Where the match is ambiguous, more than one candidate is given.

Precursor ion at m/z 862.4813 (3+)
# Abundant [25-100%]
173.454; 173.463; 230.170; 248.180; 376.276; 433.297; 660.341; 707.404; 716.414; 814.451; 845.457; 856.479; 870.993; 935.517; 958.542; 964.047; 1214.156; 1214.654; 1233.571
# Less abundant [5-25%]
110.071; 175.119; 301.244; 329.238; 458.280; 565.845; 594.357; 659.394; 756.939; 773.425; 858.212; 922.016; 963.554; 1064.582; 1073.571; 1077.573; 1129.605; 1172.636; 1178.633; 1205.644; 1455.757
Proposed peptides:
- [+229.1629]-VESDLK[+229.1629]GPEVDIEGPEGK[+229.1629] - secure, 99%
Monoisotopic mass: 2584.4204 Da
Matched intensity: 67%
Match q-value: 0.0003
From protein: Neuroblast differentiation-associated protein AHNAK (AHNAK, Q09666)
Protein positions: 4484-4501
Taxon: Homo sapiens
Residues the ladder does not order: S3-D4, P8-E9, P15-E16
Fragment ions:
- whole tag, 230.170
- a1, 301.244
- b1, 329.238
- y1, 376.276
- y2, 433.297
- b2, 458.280
- b6++, 565.845
- b7++, 594.357
- y4, 659.394
- b4, 660.341
- b9++, 707.404
- y5, 716.414
- b10++, 756.939
- b5, 773.425
- b11++, 814.451
- y6, 845.457
- precursor-H2O+++, 856.479
- b12++, 870.993
- b13++, 935.517
- y7, 958.542
- y14++, 963.554
- y14++ M+1, 964.047
- y16++, 1064.582
- y8, 1073.571
- y9, 1172.636
- y12, 1455.757

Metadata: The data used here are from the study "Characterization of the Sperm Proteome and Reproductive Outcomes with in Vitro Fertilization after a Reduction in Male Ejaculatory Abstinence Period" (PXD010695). The sample comes from Homo sapiens. Digestion of the proteins employed trypsin. Peptides were fragmented with HCD and the spectra were recorded on Orbitrap Fusion.